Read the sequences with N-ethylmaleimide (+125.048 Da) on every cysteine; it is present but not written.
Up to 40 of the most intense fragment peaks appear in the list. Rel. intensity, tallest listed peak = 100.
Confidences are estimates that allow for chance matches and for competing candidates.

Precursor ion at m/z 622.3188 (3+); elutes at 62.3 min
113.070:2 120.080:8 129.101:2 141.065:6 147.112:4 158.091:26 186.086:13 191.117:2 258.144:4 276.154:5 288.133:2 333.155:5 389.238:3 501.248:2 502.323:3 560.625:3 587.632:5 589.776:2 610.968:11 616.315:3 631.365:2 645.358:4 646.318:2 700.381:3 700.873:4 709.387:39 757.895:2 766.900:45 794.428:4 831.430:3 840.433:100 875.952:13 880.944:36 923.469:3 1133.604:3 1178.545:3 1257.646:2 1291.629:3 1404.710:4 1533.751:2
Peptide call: NAFDQRPLEYELIEK (99%)
Mods: none; Formula: C84H129N21O27; Monoisotopic mass: 1863.9367 Da; Precursor mass error: -1.1 ppm; Intensity explained: 78%; Backbone bonds with an ion: 13 of 14; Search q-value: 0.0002; Measured neutral mass: 1863.935 Da
Assigned peaks: Imm-F at 120.080, y1-H2O at 129.101, y1 at 147.112, a2 at 158.091, b2 at 186.086, y2-H2O at 258.144, y2 at 276.154, b3 at 333.155, y3 at 389.238, y4 at 502.323, y13 3+ at 560.625, precursor-H2O 3+ at 616.315, y5 at 631.365, y10 2+ at 645.358, y11-H2O 2+ at 700.381, y11-NH3 2+ at 700.873, y11 2+ at 709.387, y12-H2O 2+ at 757.895, y12 2+ at 766.900, y6 at 794.428, y13-H2O 2+ at 831.430, y13 2+ at 840.433, y14 2+ at 875.952, y7 at 923.469, y9 at 1133.604

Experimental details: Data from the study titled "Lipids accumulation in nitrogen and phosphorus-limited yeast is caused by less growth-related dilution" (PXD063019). Species in the dataset: Yarrowia lipolytica and Rhodotorula toruloides. Sample details: strain: IFO0880; material: cells; method: label-free data-dependent acquisition, Orbitrap Fusion Lumos. The proteins underwent trypsin digestion. Spectra were acquired by HCD fragmentation.